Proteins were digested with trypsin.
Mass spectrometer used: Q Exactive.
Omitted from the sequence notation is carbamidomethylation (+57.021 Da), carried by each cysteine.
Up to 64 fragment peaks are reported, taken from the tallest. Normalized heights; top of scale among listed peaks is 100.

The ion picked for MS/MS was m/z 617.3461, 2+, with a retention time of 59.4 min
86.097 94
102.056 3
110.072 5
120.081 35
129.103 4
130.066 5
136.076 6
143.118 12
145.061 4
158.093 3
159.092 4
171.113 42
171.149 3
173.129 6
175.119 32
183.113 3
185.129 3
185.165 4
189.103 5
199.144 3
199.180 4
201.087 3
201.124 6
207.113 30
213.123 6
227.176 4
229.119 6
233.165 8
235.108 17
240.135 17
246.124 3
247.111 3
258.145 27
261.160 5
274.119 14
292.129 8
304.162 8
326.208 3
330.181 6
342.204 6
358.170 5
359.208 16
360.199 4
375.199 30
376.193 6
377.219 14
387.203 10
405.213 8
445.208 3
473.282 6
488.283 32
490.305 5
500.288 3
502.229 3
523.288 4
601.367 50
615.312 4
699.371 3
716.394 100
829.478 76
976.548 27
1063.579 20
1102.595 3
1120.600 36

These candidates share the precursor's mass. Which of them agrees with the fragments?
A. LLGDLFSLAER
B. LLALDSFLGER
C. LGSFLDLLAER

C.

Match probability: 99%
Explained peaks:
  175.12 y1
  304.16 y2
  375.20 y3
  488.28 y4
  601.37 y5
  716.39 y6
  829.48 y7
  976.55 y8
  1063.58 y9
  1120.60 y10
  171.11 b2
  258.15 b3
  405.21 b4
  158.09 y1-NH3
  358.17 y3-NH3
  699.37 y6-NH3
  523.29 y9-H2O++
  1102.60 y10-H2O
  240.14 b3-H2O
  387.20 b4-H2O
  500.29 b5-H2O
  615.31 b6-H2O
  143.12 a2
  377.22 a4
  145.06 GS internal
  185.13 LA internal
  199.18 LL-CO internal
  201.09 AE internal
  201.12 LD-CO internal
  207.11 SF-CO internal
  227.18 LL internal
  229.12 LD internal
  233.17 FL-CO internal
  235.11 SF internal
  261.16 FL internal
  274.12 GSF-H2O internal
  292.13 GSF internal
  342.20 LDL internal
  86.10 imm L/I
  102.06 imm E
  120.08 imm F